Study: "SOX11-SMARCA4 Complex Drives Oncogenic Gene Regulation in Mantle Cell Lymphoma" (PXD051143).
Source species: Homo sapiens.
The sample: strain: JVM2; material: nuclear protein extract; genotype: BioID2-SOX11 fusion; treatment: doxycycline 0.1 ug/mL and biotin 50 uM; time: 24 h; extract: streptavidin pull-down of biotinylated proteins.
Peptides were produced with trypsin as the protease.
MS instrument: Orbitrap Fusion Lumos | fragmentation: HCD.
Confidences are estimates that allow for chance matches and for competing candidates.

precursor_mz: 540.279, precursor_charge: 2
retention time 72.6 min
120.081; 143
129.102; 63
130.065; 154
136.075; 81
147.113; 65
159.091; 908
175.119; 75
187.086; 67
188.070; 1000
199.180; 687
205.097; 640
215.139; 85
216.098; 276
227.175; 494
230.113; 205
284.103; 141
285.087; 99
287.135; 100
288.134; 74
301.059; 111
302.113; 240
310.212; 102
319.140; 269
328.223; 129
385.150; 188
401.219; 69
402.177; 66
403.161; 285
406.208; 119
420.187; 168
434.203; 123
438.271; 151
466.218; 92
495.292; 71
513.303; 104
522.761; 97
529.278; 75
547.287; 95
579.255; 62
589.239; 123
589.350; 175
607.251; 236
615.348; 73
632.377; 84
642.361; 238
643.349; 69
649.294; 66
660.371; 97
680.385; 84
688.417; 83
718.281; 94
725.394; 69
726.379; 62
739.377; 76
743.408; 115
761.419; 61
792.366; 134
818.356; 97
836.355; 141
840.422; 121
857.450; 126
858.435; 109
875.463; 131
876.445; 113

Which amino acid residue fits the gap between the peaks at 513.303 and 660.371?
The gap amounts to 147.068; the matching residue is phenylalanine (F) at residue mass 147.068.

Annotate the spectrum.
205.097 -> y1; 319.140 -> y2; 420.187 -> y3; 227.175 -> b2; 328.223 -> b3; 513.303 -> b5; 660.371 -> b6; 761.419 -> b7; 875.463 -> b8; 187.086 -> y1-H2O; 302.113 -> y2-NH3; 402.177 -> y3-H2O; 403.161 -> y3-NH3; 607.251 -> y5-NH3; 836.355 -> y7-NH3; 310.212 -> b3-H2O; 438.271 -> b4-H2O; 495.292 -> b5-H2O; 642.361 -> b6-H2O; 643.349 -> b6-NH3; 743.408 -> b7-H2O; 857.450 -> b8-H2O; 858.435 -> b8-NH3; 199.180 -> a2; 632.377 -> a6; 215.139 -> LT internal; 216.098 -> TN internal; 230.113 -> TQ internal; 287.135 -> TQG internal; 434.203 -> TQGF internal; 120.081 -> imm F; 159.091 -> imm W

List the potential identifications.
#1 LLTQGFTNW: high, 99%

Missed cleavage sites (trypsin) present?
No missed sites.

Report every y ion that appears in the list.
y1, y2 and y3.